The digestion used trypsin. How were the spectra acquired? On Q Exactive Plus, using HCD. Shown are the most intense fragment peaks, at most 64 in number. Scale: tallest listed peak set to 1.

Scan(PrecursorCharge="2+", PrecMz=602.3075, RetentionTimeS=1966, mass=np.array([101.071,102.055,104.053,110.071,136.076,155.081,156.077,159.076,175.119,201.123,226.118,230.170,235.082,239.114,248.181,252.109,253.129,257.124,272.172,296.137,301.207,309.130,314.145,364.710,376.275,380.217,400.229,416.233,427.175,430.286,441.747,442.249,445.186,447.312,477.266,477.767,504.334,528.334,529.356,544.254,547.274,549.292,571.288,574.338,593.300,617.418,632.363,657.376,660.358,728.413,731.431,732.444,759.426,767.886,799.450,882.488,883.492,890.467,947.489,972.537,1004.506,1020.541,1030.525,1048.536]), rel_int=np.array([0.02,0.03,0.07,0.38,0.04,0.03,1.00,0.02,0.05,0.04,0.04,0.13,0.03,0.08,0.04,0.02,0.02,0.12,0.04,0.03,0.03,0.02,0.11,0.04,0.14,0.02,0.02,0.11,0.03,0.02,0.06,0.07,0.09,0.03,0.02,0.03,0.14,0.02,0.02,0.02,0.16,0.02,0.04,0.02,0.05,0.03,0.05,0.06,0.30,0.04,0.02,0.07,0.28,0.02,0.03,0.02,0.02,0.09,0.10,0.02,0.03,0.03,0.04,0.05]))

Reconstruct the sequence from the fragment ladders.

Precursor record: m/z 602.3075 | charge 2+ | neutral mass 1202.600 Da.

y ladder, read from the C-terminal end, beginning with water plus a proton (19.018):
y1 156.077: +137.059 = H
y2 257.124: +101.047 = T
y3 314.145: +57.021 = G
y4 445.186: +131.041 = M
y5 544.254: +99.068 = V
Subtracting the last y ion from MH+: 659.35 = a gap, left open

b fragments, read from the N-terminus, starting with one proton (1.007):
b1 301.207: +300.200 = A with the terminal +229.16
b2 416.233: +115.026 = D
b3 547.274: +131.041 = M
b4 660.358: +113.084 = L/I
b5 759.426: +99.068 = V
b6 890.467: +131.041 = M
b7 947.489: +57.022 = G
b8 1048.536: +101.047 = T
Last b -> MH+ - H2O (whole peptide): 137.06 = H

So the match is (tmt)-ADMIVMGTH, and its mass works out to 1202.599 Da. The mass differences alone cannot distinguish L from I.

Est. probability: 0.99
Labelled peaks:
104.05,imm. M
110.07,imm. H
156.08,y1
159.08,GT internal
230.17,cleaved tag
239.11,y2-H2O
257.12,y2
296.14,y3-H2O
301.21,b1
314.15,y3
416.23,b2
427.18,y4-H2O
445.19,y4
544.25,y5
547.27,b3
593.30,precursor-H2O 2+
632.36,a4
660.36,b4
731.43,a5
759.43,b5
890.47,b6
947.49,b7
1020.54,a8
1030.53,b8-H2O
1048.54,b8